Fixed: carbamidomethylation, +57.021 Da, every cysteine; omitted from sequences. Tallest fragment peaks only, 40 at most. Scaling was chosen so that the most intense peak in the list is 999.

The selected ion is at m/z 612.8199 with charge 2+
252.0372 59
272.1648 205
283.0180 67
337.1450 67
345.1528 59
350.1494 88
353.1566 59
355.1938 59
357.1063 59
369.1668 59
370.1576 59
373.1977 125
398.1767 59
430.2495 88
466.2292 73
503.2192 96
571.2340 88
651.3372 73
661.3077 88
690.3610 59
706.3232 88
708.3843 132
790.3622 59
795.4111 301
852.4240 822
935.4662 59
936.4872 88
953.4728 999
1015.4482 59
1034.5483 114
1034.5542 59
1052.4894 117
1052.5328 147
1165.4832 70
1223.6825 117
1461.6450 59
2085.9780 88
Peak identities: 651.3372 [y6], 795.4111 [y8], 852.4240 [y9], 953.4728 [y10], 1052.5328 [y11], 272.1648 [b3], 690.3610 [y7-18], 935.4662 [y10-18], 355.1938 [b4-18]
Proposed peptide: TAVTGSGANTAFK
Confidence: 0.90
Other candidates: nothing close
PTMs: none
Formula: C52H85N15O19
Mass error: +8.7 ppm
Bonds covered: 5 of 12
Precursor neutral mass: 1223.625 Da
Order not shown by the fragments: T1-A2, S6-G7, A8-K13

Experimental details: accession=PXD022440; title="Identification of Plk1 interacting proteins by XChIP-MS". Species: Xenopus laevis. Conditions of this sample: material: chromatin immunoprecipitate from sperm nuclei replicated in egg extract; extract: formaldehyde cross-linked chromatin immunoprecipitation, in-gel tryptic digest. Cleaved with trypsin. Note that the instrument was TripleTOF 4600.